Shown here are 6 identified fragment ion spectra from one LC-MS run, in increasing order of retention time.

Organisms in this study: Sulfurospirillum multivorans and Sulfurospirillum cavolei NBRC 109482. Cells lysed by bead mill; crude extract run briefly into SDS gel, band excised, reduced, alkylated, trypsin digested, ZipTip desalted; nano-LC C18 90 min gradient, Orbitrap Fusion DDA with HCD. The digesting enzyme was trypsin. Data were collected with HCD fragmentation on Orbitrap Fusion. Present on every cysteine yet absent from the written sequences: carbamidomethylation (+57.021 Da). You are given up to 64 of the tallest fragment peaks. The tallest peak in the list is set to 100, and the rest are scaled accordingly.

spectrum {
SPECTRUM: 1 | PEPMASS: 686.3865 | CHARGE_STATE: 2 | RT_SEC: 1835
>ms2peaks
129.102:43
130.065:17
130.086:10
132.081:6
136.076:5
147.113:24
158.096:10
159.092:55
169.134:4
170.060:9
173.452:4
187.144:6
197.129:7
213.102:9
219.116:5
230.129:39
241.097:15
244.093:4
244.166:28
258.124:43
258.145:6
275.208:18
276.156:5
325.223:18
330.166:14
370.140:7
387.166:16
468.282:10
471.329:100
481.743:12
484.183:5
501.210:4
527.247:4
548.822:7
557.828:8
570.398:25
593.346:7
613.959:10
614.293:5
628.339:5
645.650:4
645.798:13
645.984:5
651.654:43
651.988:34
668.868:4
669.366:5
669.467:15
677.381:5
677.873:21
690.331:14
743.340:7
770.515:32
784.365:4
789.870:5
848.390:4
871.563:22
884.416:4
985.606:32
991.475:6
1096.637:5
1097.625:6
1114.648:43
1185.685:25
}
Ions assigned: y1-H2O 129.102, y1-NH3 130.086, y1 147.113, imm(W) 159.092, VP-CO internal 169.134, VP internal 197.129, a2 230.129, EN internal 244.093, b2 258.124, y2 275.208, PVK internal 325.223, b3 387.166, y4 471.329, b4-NH3 484.183, b4 501.210, y10-H2O 2+ 548.822, y10 2+ 557.828, y5 570.398, y11 2+ 593.346, y6 669.467, parent-H2O 2+ 677.381, parent-NH3 2+ 677.873, y7 770.515, b7-H2O 784.365, y8 871.563, b8-NH3 884.416, y9 985.606, y10-H2O 1096.637, y10-NH3 1097.625, y10 1114.648, y11 1185.685
Proposed sequence: WAENTTVVPVKK
Match confidence: confident, 99%
Calculated monoisotopic mass: 1370.7558 Da | Source protein: C4-type zinc ribbon domain-containing protein (SMUL_2294, A0AA86APM3) | Protein's organism: Sulfurospirillum multivorans

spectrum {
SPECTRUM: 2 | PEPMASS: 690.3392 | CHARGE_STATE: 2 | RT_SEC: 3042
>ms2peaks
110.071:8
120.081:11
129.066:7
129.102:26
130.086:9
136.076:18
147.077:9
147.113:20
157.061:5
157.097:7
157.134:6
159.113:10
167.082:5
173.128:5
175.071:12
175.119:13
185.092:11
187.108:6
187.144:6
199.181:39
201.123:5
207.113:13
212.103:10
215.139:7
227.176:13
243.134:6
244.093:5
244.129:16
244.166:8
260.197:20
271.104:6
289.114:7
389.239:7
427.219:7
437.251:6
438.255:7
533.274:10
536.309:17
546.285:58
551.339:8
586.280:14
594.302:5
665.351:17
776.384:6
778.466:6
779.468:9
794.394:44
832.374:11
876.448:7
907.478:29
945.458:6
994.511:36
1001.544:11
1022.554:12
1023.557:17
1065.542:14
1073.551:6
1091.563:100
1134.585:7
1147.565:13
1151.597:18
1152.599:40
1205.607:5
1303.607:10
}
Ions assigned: imm(F) 120.081, y1-H2O 129.102, y1-NH3 130.086, a2 147.077, y1 147.113, b2-H2O 157.061, PS-CO internal 157.097, PS-H2O internal 167.082, SI-CO internal 173.128, b2 175.071, PS internal 185.092, SI internal 201.123, NP internal 212.103, IE-CO internal 215.139, IE internal 243.134, y2 260.197, b3-H2O 271.104, b3 289.114, y3 389.239, PSIE internal 427.219, y4 536.309, y9 2+ 546.285, b6 586.280, y10-H2O 2+ 594.302, y5 665.351, y6-H2O 776.384, y6 794.394, y7 907.478, y8 994.511, y9-H2O 1073.551, y9 1091.563, y10 1205.607
Proposed sequence: SSNPSIEEFELK
Match confidence: confident, 99%
Calculated monoisotopic mass: 1378.6616 Da

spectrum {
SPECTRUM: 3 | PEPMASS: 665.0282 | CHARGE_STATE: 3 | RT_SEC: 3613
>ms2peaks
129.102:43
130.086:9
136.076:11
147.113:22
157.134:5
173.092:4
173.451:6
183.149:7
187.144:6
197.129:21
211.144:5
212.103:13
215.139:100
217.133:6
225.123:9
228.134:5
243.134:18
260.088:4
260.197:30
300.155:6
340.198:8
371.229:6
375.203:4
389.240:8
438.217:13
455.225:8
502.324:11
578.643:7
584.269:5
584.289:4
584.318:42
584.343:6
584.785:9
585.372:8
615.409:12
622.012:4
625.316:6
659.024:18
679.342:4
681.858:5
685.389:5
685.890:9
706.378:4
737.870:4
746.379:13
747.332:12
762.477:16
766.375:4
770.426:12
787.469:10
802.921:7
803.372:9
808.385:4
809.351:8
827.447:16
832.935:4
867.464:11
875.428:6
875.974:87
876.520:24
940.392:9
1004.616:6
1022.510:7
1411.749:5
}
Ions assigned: y1-H2O 129.102, y1-NH3 130.086, imm(Y) 136.076, y1 147.113, LP-CO internal 183.149, LP internal 211.144, PN internal 212.103, a2 215.139, b2-H2O 225.123, b2 243.134, y2 260.197, PNK internal 340.198, y3-H2O 371.229, NFL internal 375.203, y3 389.240, PNKD internal 455.225, y4 502.324, PNKDE internal 584.269, y14 3+ 584.318, y9 2+ 584.343, y5 615.409, y15 3+ 622.012, parent-H2O 3+ 659.024, b6-H2O 679.342, y11 2+ 706.378, b12-NH3 2+ 737.870, b12 2+ 746.379, PNKDEY internal 747.332, y6 762.477, y12 2+ 770.426, b13 2+ 802.921, b7-H2O 808.385, y13 2+ 827.447, y14-NH3 2+ 867.464, y14 2+ 875.974, y7 876.520, y8 1004.616, y11 1411.749
Proposed sequence: ELPNKDEYKNFLLELK
Match confidence: confident, 99%
Calculated monoisotopic mass: 1992.0568 Da | Source protein: Citrate synthase (cisY, A0AA86DZI5) | Protein's organism: Sulfurospirillum multivorans

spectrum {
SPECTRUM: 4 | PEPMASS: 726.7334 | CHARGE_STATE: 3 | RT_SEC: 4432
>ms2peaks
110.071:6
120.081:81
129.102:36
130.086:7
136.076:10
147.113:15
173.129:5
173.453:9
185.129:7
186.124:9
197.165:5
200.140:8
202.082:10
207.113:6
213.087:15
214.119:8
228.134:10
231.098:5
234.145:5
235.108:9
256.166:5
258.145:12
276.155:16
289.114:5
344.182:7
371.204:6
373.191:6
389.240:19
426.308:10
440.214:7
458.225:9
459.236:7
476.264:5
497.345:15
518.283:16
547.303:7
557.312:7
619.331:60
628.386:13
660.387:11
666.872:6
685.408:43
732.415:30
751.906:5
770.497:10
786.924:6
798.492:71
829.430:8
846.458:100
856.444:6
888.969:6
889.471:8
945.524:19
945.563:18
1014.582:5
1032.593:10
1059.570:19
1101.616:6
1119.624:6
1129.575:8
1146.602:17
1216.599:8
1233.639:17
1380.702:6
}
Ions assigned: imm(F) 120.081, y1-H2O 129.102, y1-NH3 130.086, y1 147.113, IA internal 185.129, NV-CO internal 186.124, NI-CO internal 200.140, SN internal 202.082, FS-CO internal 207.113, TE-H2O internal 213.087, NV internal 214.119, NI internal 228.134, TE internal 231.098, FS internal 235.108, ALA internal 256.166, y2-H2O 258.145, y2 276.155, SSN internal 289.114, ITE internal 344.182, LAMG internal 373.191, y3 389.240, b4 426.308, NITE internal 458.225, b5 497.345, y4 518.283, y5 619.331, b6 628.386, b13 2+ 666.872, b7 685.408, y6 732.415, a8 770.497, b8 798.492, y7-NH3 829.430, y7 846.458, y8 945.524, b9 945.563, b10-H2O 1014.582, b10 1032.593, y9 1059.570, b11-H2O 1101.616, b11 1119.624, y10-NH3 1129.575, y10 1146.602, y11-NH3 1216.599, y11 1233.639, y12 1380.702
Proposed sequence: KIALAMGLFSSNVNITEIEK
Match confidence: confident, 99%
Calculated monoisotopic mass: 2177.1766 Da | Source protein: Phosphate acetyltransferase (pta, A0AA86DY27) | Protein's organism: Sulfurospirillum multivorans

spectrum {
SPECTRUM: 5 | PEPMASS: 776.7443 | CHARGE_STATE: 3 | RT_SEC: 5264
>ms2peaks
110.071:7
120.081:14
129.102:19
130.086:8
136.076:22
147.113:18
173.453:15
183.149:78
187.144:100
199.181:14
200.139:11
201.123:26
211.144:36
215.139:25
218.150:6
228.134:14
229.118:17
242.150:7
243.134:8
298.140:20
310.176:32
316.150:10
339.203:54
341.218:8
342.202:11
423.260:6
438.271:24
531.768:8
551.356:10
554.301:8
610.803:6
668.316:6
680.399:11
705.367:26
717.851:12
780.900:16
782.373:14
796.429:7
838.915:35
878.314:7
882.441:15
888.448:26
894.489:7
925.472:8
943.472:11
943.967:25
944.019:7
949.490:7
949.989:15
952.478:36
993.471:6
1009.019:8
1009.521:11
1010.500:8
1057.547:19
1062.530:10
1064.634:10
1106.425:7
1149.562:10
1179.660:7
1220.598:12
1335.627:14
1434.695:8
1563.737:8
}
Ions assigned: imm(H) 110.071, y1-H2O 129.102, y1-NH3 130.086, imm(Y) 136.076, y1 147.113, LP-CO internal 183.149, a2 187.144, QV-CO internal 200.139, EV-CO internal 201.123, LP internal 211.144, b2 215.139, QV internal 228.134, EV internal 229.118, IQ internal 242.150, LE internal 243.134, y2 310.176, PIQ internal 339.203, IQV internal 341.218, VLE internal 342.202, y3 423.260, PIQV internal 438.271, y8 2+ 531.768, PIQVL internal 551.356, y4 554.301, y10 2+ 610.803, y11 2+ 668.316, PIQVLE internal 680.399, y18 3+ 705.367, y12 2+ 717.851, y13 2+ 782.373, y6 796.429, y14 2+ 838.915, y15 2+ 888.448, y7 925.472, y16-H2O 2+ 943.472, y16-NH3 2+ 943.967, y16 2+ 952.478, y17 2+ 1009.019, y17 2+ M+1 1009.521, y18 2+ 1057.547, y8 1062.530, y9 1149.562, b11 1179.660, y10 1220.598, y11 1335.627, y12 1434.695, y13 1563.737
Proposed sequence: TLPIQVLEVDASHEIEMIYK
Match confidence: confident, 99%
Calculated monoisotopic mass: 2327.2083 Da | Source protein: Thymidylate kinase (tmk, A0AA86ALP5) | Protein's organism: Sulfurospirillum multivorans

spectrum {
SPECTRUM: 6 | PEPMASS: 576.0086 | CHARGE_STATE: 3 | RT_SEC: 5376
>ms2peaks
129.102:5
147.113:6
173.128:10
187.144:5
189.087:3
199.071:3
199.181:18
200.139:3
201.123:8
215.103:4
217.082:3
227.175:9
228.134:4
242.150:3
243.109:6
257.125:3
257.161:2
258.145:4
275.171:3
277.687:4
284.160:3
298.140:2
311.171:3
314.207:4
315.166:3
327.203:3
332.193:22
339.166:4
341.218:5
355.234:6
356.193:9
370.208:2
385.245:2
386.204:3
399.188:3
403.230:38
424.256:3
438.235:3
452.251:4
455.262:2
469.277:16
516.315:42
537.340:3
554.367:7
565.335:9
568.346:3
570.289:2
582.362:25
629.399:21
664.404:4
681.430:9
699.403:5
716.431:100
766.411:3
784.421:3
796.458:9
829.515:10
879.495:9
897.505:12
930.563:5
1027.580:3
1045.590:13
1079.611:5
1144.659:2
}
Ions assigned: y1-H2O 129.102, y1 147.113, IS-CO internal 173.128, DT-CO internal 189.087, DT-H2O internal 199.071, a2 199.181, NI-CO internal 200.139, IS internal 201.123, VD internal 215.103, DT internal 217.082, b2 227.175, NI internal 228.134, LQ internal 242.150, QN internal 243.109, AGQ internal 257.125, y2-H2O 257.161, y2-NH3 258.145, y2 275.171, ISL internal 314.207, y3-NH3 315.166, NIV internal 327.203, y3 332.193, b3 355.234, LQN internal 356.193, IAGQ internal 370.208, SLIA internal 385.245, y4-NH3 386.204, y4 403.230, b4-NH3 452.251, QNIV internal 455.262, b4 469.277, y5 516.315, a5 554.367, b5-NH3 565.335, b5 582.362, y6 629.399, b6-NH3 664.404, b6 681.430, y7-NH3 699.403, y7 716.431, b7 796.458, y8 829.515, b8-H2O 879.495, b8 897.505, y9 930.563, y10-H2O 1027.580, y10 1045.590, b10-H2O 1079.611, y11 1144.659
Proposed sequence: LLQNIVDTISLIAGQK
Match confidence: confident, 99%
Calculated monoisotopic mass: 1725.0036 Da | Source protein: Large ribosomal subunit protein uL5 (rplE, A0AA86AQP0) | Protein's organism: Sulfurospirillum multivorans